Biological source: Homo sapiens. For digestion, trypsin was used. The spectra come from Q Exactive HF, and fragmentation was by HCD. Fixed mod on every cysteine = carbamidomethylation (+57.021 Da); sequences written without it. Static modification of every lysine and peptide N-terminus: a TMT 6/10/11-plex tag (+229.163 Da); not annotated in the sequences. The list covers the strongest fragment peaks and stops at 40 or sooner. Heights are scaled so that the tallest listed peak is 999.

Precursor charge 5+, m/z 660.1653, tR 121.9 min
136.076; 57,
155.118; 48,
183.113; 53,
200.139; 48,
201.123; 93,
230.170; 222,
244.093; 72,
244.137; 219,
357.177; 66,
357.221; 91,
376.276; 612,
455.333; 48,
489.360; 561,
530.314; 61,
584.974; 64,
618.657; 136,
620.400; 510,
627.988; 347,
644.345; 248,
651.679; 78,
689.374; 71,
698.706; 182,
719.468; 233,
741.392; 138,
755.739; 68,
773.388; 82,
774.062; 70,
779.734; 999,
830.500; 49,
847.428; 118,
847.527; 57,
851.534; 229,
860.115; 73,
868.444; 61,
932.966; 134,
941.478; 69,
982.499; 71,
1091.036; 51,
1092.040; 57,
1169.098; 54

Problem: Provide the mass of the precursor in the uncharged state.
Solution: M = (m/z − 1.00728) × 5 = 3295.790 Da.

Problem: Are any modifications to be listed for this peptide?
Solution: None.

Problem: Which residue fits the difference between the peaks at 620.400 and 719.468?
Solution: Observed difference: 99.068. Matching residue: valine (V). Residue mass: 99.068.

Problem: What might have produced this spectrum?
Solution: EVADEVTRPRPSGEEVLQDIQVMLK
Probability correct: 99%

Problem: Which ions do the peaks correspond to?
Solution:
| m/z | ion |
|---|---|
| 779.734 | b(19)+++ |
| 376.276 | y(1) |
| 489.360 | y(2) |
| 620.400 | y(3) |
| 627.988 | b(15)+++ |
| 644.345 | b(4) |
| 719.468 | y(4) |
| 230.170 | whole tag |
| 698.706 | b(17)+++ |
| 741.392 | b(18)+++ |
| 932.966 | b(15)-NH3++ |
| 201.123 | int(VT) |
| 773.388 | b(5) |
| 860.115 | b(21)+++ |
| 244.093 | int(QD) |
| 982.499 | b(16)-NH3++ |
| 941.478 | b(15)++ |
| 357.177 | int(LQD) |
| 584.974 | b(14)+++ |
| 868.444 | b(14)-NH3++ |
| 847.527 | y(5) |
| 1169.098 | b(19)++ |
| 183.113 | int(VT-H2O) |
| 830.500 | y(5)-NH3 |

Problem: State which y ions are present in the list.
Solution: y1, y2, y3, y4 and y5.

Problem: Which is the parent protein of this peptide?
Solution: DNA replication licensing factor MCM5 (MCM5, P33992), residues 105 to 129.

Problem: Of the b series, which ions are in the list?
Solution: b4, b5, b14, b15, b17, b18, b19 and b21.